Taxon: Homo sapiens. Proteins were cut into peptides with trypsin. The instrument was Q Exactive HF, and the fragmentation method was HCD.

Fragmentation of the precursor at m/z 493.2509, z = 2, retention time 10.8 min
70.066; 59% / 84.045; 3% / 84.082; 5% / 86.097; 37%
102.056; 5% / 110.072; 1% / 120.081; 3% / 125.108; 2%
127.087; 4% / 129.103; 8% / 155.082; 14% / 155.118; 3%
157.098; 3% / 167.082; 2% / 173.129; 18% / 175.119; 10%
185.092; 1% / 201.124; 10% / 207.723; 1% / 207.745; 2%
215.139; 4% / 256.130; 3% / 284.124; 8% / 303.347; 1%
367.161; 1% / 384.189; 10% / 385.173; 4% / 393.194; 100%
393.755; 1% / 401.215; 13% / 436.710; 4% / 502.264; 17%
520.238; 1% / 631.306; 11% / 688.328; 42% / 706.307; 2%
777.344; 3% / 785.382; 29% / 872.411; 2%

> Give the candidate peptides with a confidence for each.
LSPGETPER
Probability: 0.99

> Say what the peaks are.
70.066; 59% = P immonium / 84.045; 3% = E-H2O immonium / 84.082; 5% = unassigned / 86.097; 37% = L/I immonium
102.056; 5% = E immonium / 110.072; 1% = unassigned / 120.081; 3% = unassigned / 125.108; 2% = unassigned
127.087; 4% = int(PG-CO) / 129.103; 8% = unassigned / 155.082; 14% = int(PG) / 155.118; 3% = unassigned
157.098; 3% = int(SP-CO) / 167.082; 2% = int(SP-H2O) / 173.129; 18% = a2 / 175.119; 10% = y1
185.092; 1% = int(SP) / 201.124; 10% = b2 / 207.723; 1% = unassigned / 207.745; 2% = unassigned
215.139; 4% = unassigned / 256.130; 3% = unassigned / 284.124; 8% = int(PGE) / 303.347; 1% = unassigned
367.161; 1% = unassigned / 384.189; 10% = y3-NH3 / 385.173; 4% = int(PGET) / 393.194; 100% = y7++
393.755; 1% = unassigned / 401.215; 13% = y3 / 436.710; 4% = y8++ / 502.264; 17% = y4
520.238; 1% = unassigned / 631.306; 11% = y5 / 688.328; 42% = y6 / 706.307; 2% = unassigned
777.344; 3% = unassigned / 785.382; 29% = y7 / 872.411; 2% = y8

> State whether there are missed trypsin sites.
No.

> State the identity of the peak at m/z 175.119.
m/z 175.119 = y1; the last residue (R), charge 1+.